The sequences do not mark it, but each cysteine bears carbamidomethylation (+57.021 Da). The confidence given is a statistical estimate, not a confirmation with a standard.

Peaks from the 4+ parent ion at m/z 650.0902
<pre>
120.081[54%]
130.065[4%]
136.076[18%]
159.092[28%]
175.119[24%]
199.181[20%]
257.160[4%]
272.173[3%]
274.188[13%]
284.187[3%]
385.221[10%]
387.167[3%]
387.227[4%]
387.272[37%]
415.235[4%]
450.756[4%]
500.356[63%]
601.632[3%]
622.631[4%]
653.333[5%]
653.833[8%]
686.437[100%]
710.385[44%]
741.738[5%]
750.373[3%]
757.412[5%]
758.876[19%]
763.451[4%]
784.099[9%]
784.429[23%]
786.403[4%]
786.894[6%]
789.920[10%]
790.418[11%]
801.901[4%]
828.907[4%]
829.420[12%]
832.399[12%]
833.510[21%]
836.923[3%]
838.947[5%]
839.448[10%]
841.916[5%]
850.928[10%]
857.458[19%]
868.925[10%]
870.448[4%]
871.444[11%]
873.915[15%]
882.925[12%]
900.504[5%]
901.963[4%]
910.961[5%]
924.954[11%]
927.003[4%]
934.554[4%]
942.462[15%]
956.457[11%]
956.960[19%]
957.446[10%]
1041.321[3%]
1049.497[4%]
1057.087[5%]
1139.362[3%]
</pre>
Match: LDRPLDFYERPNM[+15.9949]TFWLLVR - very strong
Calculated mass: 2596.3260 Da | Mass error: +2.2 ppm | Bond coverage: 13 of 19 | From protein: Cadherin-related family member 5 (CDHR5, Q9HBB8) | Residues: 187-206 | Organism: Homo sapiens | Observed mass: 2596.332 Da
Assignments:
<pre>
120.081[54%] F immonium
130.065[4%] n/a
136.076[18%] Y immonium
159.092[28%] W immonium
175.119[24%] y1
199.181[20%] n/a
257.160[4%] y2-NH3
272.173[3%] n/a
274.188[13%] y2
284.187[3%] n/a
385.221[10%] b3
387.167[3%] n/a
387.227[4%] n/a
387.272[37%] y3
415.235[4%] n/a
450.756[4%] n/a
500.356[63%] y4
601.632[3%] n/a
622.631[4%] n/a
653.333[5%] b10++
653.833[8%] n/a
686.437[100%] y5
710.385[44%] b6
741.738[5%] n/a
750.373[3%] b12-NH3++
757.412[5%] n/a
758.876[19%] b12++
763.451[4%] n/a
784.099[9%] n/a
784.429[23%] n/a
786.403[4%] n/a
786.894[6%] n/a
789.920[10%] n/a
790.418[11%] y18+++
801.901[4%] n/a
828.907[4%] n/a
829.420[12%] n/a
832.399[12%] b13++
833.510[21%] y6
836.923[3%] n/a
838.947[5%] n/a
839.448[10%] b7-H2O
841.916[5%] n/a
850.928[10%] n/a
857.458[19%] b7
868.925[10%] n/a
870.448[4%] n/a
871.444[11%] n/a
873.915[15%] b14-H2O++
882.925[12%] b14++
900.504[5%] n/a
901.963[4%] n/a
910.961[5%] n/a
924.954[11%] n/a
927.003[4%] n/a
934.554[4%] y7
942.462[15%] n/a
956.457[11%] b15++
956.960[19%] b15++ isotope
957.446[10%] n/a
1041.321[3%] n/a
1049.497[4%] b16++
1057.087[5%] n/a
1139.362[3%] n/a
</pre>

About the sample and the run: organism=Homo sapiens. Cleaved with trypsin. Ions fragmented via HCD.